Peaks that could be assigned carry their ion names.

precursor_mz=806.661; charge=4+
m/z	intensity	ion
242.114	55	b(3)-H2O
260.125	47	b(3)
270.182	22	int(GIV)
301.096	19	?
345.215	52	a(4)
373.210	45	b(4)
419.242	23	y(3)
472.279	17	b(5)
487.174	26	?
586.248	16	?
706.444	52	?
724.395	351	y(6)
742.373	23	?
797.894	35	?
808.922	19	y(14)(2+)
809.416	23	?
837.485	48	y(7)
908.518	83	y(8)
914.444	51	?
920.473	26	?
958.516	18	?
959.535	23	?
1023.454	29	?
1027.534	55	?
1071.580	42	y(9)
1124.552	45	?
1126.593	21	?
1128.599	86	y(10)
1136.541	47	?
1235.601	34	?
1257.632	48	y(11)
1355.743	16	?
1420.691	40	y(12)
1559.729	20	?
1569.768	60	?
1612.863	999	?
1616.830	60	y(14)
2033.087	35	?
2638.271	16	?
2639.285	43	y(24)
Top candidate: TTGIVLDAGDGVTH[Carbamidomethyl]NVPVYEGYALPHAIMR (unlikely, 25%); or TTGIVLD[Carbamidomethyl]AGDGVTHNVPVYEGYALPHAIMR (unlikely, 5%); or TTGIVLDAGD[Carbamidomethyl]GVTHNVPVYEGYALPHAIMR (unlikely, 5%); or something unlisted (likely, 65%)
Precursor neutral mass: 3222.615 Da

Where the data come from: Species sampled: Danio rerio. Experimental condition: material: regenerating mandible tissue. Proteolysis was carried out with trypsin. Mass spectrometer used: Q Exactive HF. Peaks come from MaxQuant's processed lists, in which most multiply charged fragments are given as 1+.